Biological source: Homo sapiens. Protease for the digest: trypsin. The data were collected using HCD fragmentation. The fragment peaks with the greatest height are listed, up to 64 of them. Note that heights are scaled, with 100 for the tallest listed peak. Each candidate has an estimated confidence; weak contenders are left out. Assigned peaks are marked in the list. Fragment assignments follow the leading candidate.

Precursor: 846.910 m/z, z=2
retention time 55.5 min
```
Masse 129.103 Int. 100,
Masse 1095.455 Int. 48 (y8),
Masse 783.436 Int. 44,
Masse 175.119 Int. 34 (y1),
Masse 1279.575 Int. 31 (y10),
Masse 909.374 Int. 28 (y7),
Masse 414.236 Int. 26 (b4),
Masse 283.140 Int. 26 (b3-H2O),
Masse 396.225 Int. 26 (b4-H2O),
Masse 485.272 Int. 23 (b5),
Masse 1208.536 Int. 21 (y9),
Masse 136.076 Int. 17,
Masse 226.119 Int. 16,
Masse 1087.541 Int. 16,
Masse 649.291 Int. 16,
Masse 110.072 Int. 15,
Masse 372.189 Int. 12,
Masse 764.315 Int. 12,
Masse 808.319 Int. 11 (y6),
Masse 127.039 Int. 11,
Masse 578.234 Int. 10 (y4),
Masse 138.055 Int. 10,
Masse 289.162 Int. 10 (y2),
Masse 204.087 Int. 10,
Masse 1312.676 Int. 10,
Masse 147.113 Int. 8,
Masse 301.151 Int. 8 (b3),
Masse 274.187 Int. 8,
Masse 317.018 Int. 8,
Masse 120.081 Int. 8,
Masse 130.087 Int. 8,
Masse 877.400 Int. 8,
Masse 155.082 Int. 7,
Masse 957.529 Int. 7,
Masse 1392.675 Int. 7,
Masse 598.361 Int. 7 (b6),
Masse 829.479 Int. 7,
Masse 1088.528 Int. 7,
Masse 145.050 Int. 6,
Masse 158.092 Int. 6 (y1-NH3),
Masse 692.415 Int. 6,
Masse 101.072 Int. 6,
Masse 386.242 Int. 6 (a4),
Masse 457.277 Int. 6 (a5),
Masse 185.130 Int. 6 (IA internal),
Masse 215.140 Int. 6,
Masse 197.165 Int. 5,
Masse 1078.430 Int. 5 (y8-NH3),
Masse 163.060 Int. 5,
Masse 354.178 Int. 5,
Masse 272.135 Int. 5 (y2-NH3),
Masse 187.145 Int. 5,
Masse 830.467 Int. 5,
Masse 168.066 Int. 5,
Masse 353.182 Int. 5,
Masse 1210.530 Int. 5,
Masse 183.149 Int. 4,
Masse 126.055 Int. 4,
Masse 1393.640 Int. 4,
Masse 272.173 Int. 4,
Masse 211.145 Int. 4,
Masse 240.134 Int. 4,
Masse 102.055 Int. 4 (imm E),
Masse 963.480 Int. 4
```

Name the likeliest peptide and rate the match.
{"GDKIAIWTTEC(cam)ENR": "90%"}

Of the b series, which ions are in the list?
b3, b4, b5 and b6.

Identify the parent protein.
Eukaryotic translation initiation factor 4E (EIF4E, P06730), residues 160 to 173.

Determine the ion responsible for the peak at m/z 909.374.
The ion y7 accounts for m/z 909.374: the last 7 residues (TTECENR), charge 1+.

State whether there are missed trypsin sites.
Yes; the enzyme missed 1, after K3.